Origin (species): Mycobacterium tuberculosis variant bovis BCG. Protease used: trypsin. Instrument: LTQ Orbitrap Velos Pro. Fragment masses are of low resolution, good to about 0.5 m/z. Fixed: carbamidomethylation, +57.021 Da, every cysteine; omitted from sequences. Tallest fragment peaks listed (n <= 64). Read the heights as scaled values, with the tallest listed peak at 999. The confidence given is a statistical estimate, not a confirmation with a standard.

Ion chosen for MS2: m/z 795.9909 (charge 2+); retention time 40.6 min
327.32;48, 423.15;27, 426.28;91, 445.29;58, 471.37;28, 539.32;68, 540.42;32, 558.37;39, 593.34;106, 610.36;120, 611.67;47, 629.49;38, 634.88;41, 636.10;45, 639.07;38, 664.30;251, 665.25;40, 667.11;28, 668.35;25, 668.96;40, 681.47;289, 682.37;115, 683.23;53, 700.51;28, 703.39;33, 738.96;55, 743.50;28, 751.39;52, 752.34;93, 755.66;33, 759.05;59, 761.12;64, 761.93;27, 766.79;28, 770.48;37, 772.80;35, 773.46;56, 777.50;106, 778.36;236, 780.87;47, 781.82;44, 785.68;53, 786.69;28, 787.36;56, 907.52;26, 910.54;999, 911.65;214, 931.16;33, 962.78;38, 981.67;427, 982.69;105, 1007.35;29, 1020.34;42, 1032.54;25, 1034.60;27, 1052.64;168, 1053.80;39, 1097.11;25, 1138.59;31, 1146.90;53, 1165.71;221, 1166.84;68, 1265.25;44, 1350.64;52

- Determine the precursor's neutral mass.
  The neutral mass is 1589.967 Da, from (m/z − 1.00728) × 2.

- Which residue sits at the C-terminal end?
  Arginine, written R.

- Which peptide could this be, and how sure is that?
  NVLVLAAPLAALGGGVR
Estimated probability: 0.99
Next best: none found

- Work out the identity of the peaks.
  445.29,y5
558.37,y6
629.49,y7
700.51,y8
910.54,y10
981.67,y11
1052.64,y12
1165.71,y13
738.96,y16++
327.32,b3
426.28,b4
539.32,b5
610.36,b6
681.47,b7
778.36,b8
1034.60,y12-H2O
593.34,b6-NH3
664.30,b7-NH3
665.25,b7-NH3 isotope
682.37,b7 isotope
911.65,y10 isotope
982.69,y11 isotope
1053.80,y12 isotope
1166.84,y13 isotope